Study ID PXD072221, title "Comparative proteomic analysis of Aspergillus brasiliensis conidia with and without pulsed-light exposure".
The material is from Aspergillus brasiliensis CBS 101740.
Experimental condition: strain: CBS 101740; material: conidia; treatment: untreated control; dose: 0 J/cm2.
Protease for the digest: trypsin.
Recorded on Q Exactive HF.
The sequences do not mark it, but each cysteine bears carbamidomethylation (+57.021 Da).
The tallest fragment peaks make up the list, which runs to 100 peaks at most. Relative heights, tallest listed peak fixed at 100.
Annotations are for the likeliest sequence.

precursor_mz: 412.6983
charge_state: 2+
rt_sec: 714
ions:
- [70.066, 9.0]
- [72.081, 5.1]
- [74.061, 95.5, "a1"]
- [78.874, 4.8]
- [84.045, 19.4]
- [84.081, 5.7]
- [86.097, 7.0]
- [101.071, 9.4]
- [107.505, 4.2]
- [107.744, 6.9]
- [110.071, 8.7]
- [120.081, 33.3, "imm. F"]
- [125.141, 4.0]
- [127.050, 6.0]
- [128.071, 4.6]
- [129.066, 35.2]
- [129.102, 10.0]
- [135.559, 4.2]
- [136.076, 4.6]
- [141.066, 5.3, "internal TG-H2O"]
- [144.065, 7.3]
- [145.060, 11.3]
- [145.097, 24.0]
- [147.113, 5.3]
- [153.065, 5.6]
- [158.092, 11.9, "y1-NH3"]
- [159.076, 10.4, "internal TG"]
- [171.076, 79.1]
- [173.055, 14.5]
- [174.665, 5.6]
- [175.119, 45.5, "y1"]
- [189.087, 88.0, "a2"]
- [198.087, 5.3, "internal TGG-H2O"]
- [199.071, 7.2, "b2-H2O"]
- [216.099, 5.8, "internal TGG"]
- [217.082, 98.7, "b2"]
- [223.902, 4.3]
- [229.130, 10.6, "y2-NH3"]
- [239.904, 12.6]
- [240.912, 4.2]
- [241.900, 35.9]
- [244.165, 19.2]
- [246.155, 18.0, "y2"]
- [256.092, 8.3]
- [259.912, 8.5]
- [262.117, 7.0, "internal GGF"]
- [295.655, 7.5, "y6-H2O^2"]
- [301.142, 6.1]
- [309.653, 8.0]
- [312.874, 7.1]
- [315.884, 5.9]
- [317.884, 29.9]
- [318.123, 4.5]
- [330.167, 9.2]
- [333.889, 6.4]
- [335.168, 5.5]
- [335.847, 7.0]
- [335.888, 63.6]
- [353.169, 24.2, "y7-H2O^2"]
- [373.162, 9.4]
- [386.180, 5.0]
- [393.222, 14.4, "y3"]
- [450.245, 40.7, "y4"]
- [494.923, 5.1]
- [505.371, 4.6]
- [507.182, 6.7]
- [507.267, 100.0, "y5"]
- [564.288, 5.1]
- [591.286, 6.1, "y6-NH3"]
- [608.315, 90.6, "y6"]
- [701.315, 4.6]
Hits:
1. TDTGGFAR (very strong, 99%)
Mods: none | Calculated monoisotopic mass: 823.3824 Da | Error: -0.5 ppm | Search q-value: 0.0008 | Source protein: T6SS Phospholipase effector Tle1-like catalytic domain-containing protein (ASPBRDRAFT_167625, A0A1L9V2E8) | Precursor neutral mass: 823.382 Da | Order not fixed by the main ion series: T1-D2